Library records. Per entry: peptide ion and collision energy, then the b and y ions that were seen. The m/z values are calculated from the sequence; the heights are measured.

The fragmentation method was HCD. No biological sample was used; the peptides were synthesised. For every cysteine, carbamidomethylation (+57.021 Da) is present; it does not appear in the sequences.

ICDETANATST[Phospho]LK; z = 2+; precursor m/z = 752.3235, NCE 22
147.113	110	y1
260.197	60	y2
274.122	739	b2
389.149	190	b3
518.192	210	b4
528.243	80	y4
619.239	100	b5
629.291	190	y5
690.276	130	b6
695.781	659	y12(2+)
700.328	220	y6
814.371	350	y7
875.356	90	b8
885.408	360	y8
986.455	440	y9
1115.498	220	y10
1230.525	999	y11

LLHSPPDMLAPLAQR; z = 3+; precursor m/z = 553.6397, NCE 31
175.119	40	y1
292.679	370	y5(2+)
303.178	20	y2
328.198	50	y6(2+)
364.234	30	b3
374.215	130	y3
380.703	50	b7(2+)
446.223	80	b8(2+)
451.266	60	b4
487.299	120	y4
502.765	40	b9(2+)
584.352	999	y5
655.389	260	y6
760.399	160	b7
768.473	60	y7
891.439	390	b8
1004.523	70	b9
1075.560	60	b10

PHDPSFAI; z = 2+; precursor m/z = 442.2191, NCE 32
132.102	999	y1
203.139	380	y2
235.119	509	b2
350.146	849	b3
447.199	30	b4
534.231	300	b5
681.299	569	b6
752.336	250	b7

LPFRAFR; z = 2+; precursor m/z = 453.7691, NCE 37
175.119	961	y1
211.144	101	b2
275.166	38	y4(2+)
322.187	76	y2
348.701	63	y5(2+)
366.713	25	b6(2+)
393.224	354	y3
397.227	999	y6(2+)
514.314	101	b4
549.326	25	y4
585.351	51	b5
696.394	51	y5
732.419	76	b6
793.447	89	y6

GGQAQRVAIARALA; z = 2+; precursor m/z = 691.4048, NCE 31
115.050	79	b2
243.109	396	b3
274.176	48	y3
314.146	285	b4
441.251	79	b9(2+)
442.204	95	b5
470.806	63	y9(2+)
501.314	301	y5
534.835	79	y10(2+)
554.820	222	b11(2+)
570.354	63	y11(2+)
598.306	317	b6
614.398	174	y6
634.383	63	y12(2+)
646.881	999	b13(2+)
662.894	79	y13(2+)
685.436	539	y7
697.374	174	b7
768.411	143	b8
784.504	349	y8
881.495	206	b9

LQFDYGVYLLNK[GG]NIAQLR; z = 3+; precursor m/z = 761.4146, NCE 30
175.119	250	y1
242.150	999	b2
288.203	200	y2
389.218	50	b3
416.262	190	y3
478.785	60	y7(2+)
487.299	460	y4
535.807	100	y8(2+)
592.349	130	y9(2+)
600.383	160	y5
648.891	50	y10(2+)
714.426	500	y6
730.423	250	y11(2+)
779.957	70	y12(2+)
808.468	150	y13(2+)
823.398	100	b7
889.999	180	y14(2+)
947.513	110	y15(2+)
956.564	280	y7
986.462	90	b8
1021.047	300	y16(2+)
1070.607	639	y8
1183.691	490	y9
1296.775	240	y10
1459.838	280	y11

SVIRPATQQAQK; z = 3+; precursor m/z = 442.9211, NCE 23
187.108	110	b2
346.208	10	y3
474.267	20	y4
514.286	50	y9(2+)
570.828	999	y10(2+)
602.326	10	y5
620.362	30	y11(2+)

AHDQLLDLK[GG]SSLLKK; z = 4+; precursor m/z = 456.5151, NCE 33
147.113	400	y1
209.103	270	b2
275.208	240	y2
283.140	60	b5(2+)
324.130	240	b3
338.224	40	y6(2+)
388.292	120	y3
420.262	40	y10(3+)
452.189	949	b4
459.293	280	y7(2+)
501.376	60	y4
515.835	300	y8(2+)
565.273	999	b5
573.348	599	y9(2+)
588.408	120	y5
629.890	180	y10(2+)
675.440	559	y6
678.357	40	b6
793.384	90	b7
917.578	240	y7

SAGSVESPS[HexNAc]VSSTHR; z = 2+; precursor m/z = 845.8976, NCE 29
159.076	150	b2
175.119	170	y1
303.130	390	b4
402.198	240	b5
531.241	380	b6
587.290	629	y5
618.273	380	b7
1073.522	999	y8
1160.554	759	y9
1289.597	430	y10

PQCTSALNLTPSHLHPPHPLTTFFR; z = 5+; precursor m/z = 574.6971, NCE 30
175.119	110	y1
226.119	300	b2
386.149	180	b3
441.248	320	y7(2+)
487.197	130	b4
509.777	140	y8(2+)
533.956	240	y13(3+)
558.303	40	y9(2+)
562.967	120	y14(3+)
570.303	110	y4
574.229	170	b5
595.318	999	y15(3+)
606.830	889	y10(2+)
629.000	490	y16(3+)
645.266	619	b6
666.695	60	y17(3+)
671.351	340	y5
675.359	290	y11(2+)
704.709	110	y18(3+)
731.901	50	y12(2+)
758.350	150	b7
784.435	140	y6
800.431	60	y13(2+)
843.947	150	y14(2+)
872.393	170	b8
881.488	519	y7
892.473	559	y15(2+)
942.997	140	y16(2+)
1115.600	110	y9
1212.652	330	y10

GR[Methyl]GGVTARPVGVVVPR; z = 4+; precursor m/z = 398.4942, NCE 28
175.119	180	y1
272.172	599	y2
342.188	40	b4
371.240	360	y3
385.225	80	b8(2+)
441.257	50	b5
470.309	470	y4
483.286	40	b10(2+)
489.814	40	y9(2+)
511.796	999	b11(2+)
525.333	80	y10(2+)
561.331	549	b12(2+)
575.856	140	y11(2+)
610.865	240	b13(2+)
626.398	20	y6
822.520	20	y8

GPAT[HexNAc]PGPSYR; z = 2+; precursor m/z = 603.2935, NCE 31
155.081	90	b2
175.119	20	y1
226.119	90	b3
338.674	80	y6(2+)
522.267	20	y4
579.289	40	y5
676.341	999	y6

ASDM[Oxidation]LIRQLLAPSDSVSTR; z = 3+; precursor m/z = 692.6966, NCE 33
159.076	30	b2
175.119	50	y1
363.199	50	y3
402.208	40	b7(2+)
421.139	20	b4
424.709	370	y8(2+)
460.228	50	y9(2+)
462.267	30	y4
466.237	240	b8(2+)
522.779	100	b9(2+)
534.223	40	b5
549.299	230	y5
647.307	30	b6
664.326	130	y6
715.392	60	y13(2+)
751.358	280	y7
771.934	50	y14(2+)
803.408	90	b7
828.476	30	y15(2+)
848.411	999	y8
919.448	370	y9
931.467	220	b8
959.507	20	y17(2+)
1032.532	140	y10
1044.551	180	b9
1157.635	90	b10
1228.672	120	b11

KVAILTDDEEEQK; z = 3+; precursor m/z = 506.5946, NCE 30
147.113	206	y1
228.171	32	b2
275.171	206	y2
299.208	127	b3
313.715	63	b6(2+)
371.229	16	b7(2+)
389.167	32	y6(2+)
404.214	206	y3
412.292	999	b4
446.680	32	y7(2+)
497.204	48	y8(2+)
525.376	904	b5
533.257	491	y4
626.424	111	b6
662.299	349	y5
686.336	317	b12(2+)
741.451	95	b7
777.326	571	y6
856.477	95	b8
892.353	587	y7
985.520	32	b9
993.401	222	y8